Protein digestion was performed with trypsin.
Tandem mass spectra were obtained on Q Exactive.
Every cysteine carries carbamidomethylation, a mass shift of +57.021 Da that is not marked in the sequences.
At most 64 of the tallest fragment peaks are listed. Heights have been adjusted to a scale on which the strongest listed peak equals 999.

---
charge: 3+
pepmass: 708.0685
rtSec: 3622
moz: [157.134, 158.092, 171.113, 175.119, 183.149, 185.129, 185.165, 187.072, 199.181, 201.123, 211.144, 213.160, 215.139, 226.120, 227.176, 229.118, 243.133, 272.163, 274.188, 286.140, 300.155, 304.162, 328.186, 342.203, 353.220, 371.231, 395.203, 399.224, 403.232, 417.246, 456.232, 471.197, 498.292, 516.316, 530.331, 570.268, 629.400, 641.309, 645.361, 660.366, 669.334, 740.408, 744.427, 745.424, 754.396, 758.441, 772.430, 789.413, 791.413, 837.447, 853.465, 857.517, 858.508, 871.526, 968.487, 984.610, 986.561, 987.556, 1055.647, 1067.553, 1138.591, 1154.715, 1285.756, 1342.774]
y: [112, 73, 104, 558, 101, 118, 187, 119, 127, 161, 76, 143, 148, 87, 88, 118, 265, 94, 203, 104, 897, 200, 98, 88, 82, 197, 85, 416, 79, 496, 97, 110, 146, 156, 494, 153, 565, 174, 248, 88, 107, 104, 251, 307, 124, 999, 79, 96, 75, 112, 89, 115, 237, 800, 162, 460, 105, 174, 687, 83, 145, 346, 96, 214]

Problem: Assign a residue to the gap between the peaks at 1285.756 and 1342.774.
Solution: Peak-to-peak difference 57.018; matches glycine (G), residue mass 57.021.

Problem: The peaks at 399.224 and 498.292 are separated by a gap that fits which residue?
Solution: Taking the difference yields 99.068, in agreement with valine (V), residue mass 99.068.

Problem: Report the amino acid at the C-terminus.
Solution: Arginine, symbol R.

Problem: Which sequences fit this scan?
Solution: ADLVVGGPAGMVALLEVLIER
Estimated probability: 0.99
Next best: none close

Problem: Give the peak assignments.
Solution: 175.119 y1; 304.162 y2; 417.246 y3; 530.331 y4; 629.400 y5; 758.441 y6; 871.526 y7; 984.610 y8; 1055.647 y9; 1154.715 y10; 1285.756 y11; 1342.774 y12; 187.072 b2; 300.155 b3; 399.224 b4; 498.292 b5; 837.447 b10; 968.487 b11; 1067.553 b12; 1138.591 b13; 158.092 y1-NH3; 272.163 a3; 371.231 a4; 157.134 int. AL-CO; 171.113 int. VA; 185.129 int. AL; 185.165 int. LV-CO; 199.181 int. LL-CO; 201.123 int. DL-CO; 213.160 int. LV; 215.139 int. LE-CO; 226.120 int. GPA; 227.176 int. LL; 229.118 int. DL; 243.133 int. LE; 328.186 int. DLV; 342.203 int. LEV